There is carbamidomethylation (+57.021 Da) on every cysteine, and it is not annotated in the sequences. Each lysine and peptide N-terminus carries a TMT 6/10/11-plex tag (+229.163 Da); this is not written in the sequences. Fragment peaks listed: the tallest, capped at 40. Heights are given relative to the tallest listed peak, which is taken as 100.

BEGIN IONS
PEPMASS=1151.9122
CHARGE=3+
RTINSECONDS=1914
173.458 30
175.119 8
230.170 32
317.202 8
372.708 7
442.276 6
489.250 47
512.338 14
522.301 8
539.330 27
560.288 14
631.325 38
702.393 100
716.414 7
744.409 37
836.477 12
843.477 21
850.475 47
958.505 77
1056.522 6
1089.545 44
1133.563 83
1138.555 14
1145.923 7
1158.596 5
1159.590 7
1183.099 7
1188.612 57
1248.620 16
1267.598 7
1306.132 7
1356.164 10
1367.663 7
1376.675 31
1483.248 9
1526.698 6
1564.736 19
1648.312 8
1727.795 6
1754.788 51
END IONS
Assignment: SGDAAIVDMVPGKPMCVESFSDYPPLGR
ID confidence: high, 99%
PTMs: only the fixed ones
Chemical formula: C146[13C]8H243N35[15N]2O46S3
Matched intensity: 89%
Bond coverage: 18 of 27
Neutral mass: 3452.715 Da
Order not fixed by the main ion series: G2-D3, P11-G12, P14-M15, C16-V17, S19-D22, P25-G27
Labelled peaks: y1 175.119, tag ion 230.170, b1 317.202, y4 442.276, b3 489.250, int PGK 512.338, y5-NH3 522.301, y5 539.330, b4 560.288, b5 631.325, y6 702.393, a6 716.414, b6 744.409, b7 843.477, b13^2+ 850.475, b8 958.505, y16^2+ 1056.522, b9 1089.545, y18^2+ 1133.563, y10 1138.555, b18^2+ 1158.596, y19^2+ 1183.099, b10 1188.612, y20^2+ 1248.620, y11 1267.598, y21^2+ 1306.132, b22-H2O^2+ 1367.663, b22^2+ 1376.675, y25^2+ 1483.248, y13 1526.698, y15 1754.788

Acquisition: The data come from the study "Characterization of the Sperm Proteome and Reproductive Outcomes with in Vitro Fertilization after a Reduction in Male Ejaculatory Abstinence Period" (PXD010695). The biological source of the sample is Homo sapiens. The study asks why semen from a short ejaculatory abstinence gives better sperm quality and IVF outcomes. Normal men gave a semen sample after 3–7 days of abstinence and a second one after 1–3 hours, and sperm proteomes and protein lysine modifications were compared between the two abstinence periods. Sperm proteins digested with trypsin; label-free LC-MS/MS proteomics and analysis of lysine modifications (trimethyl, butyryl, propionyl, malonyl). The sample: material: sperm from semen; clinical group: normal. The digestion used trypsin. The instrument in this experiment was Orbitrap Fusion; ions were fragmented by HCD.